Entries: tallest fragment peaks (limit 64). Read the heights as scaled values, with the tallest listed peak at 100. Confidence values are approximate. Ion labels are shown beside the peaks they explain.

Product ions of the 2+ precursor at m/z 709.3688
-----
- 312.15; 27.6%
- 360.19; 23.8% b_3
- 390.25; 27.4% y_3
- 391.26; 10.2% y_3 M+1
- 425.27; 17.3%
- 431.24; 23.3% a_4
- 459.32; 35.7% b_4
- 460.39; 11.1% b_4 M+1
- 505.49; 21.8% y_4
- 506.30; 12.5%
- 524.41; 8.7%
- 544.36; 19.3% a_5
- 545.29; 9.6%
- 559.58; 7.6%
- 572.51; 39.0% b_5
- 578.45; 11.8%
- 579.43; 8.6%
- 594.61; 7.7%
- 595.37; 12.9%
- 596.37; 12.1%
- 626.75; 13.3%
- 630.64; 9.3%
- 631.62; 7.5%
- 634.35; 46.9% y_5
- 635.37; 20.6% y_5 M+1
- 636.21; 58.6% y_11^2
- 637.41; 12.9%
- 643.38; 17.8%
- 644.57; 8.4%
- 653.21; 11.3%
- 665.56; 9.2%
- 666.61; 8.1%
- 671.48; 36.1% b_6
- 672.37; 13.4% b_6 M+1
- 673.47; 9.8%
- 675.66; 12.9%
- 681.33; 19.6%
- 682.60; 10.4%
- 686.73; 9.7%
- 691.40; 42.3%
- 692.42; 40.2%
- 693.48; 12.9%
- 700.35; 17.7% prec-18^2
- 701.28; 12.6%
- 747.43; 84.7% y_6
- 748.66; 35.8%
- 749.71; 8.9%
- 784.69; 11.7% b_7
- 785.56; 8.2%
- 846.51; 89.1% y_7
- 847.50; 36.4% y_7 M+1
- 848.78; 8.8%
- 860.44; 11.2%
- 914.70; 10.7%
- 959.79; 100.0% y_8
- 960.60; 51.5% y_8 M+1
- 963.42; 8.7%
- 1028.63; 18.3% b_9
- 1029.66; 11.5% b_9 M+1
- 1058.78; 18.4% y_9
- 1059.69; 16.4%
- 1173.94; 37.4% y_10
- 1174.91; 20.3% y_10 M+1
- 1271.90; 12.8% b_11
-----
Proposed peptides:
1) FPDVLVLEDGWK (0.99)
Formula: C68H100N14O19 | Calculated monoisotopic mass: 1416.7289 Da | Explained intensity: 64% | Cleavages seen: 10 of 11 | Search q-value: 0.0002 | Protein: Uncharacterized protein (MXAN_1120, Q1DD93) | Residues: 366-377 | Order taken from the database: G10-W11

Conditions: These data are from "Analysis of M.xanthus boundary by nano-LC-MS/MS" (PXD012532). Sample origin: Myxococcus xanthus DK 1622. Experimental condition: strain: DK1622; material: colony cells from interaction zone; medium: CTT agar (1.5%); pairing: wild type with wild type (non-boundary); genotype: wild type. Proteolysis was carried out with trypsin. Setup: LTQ Orbitrap Velos, CID. Fragment m/z values are accurate only to about 0.5.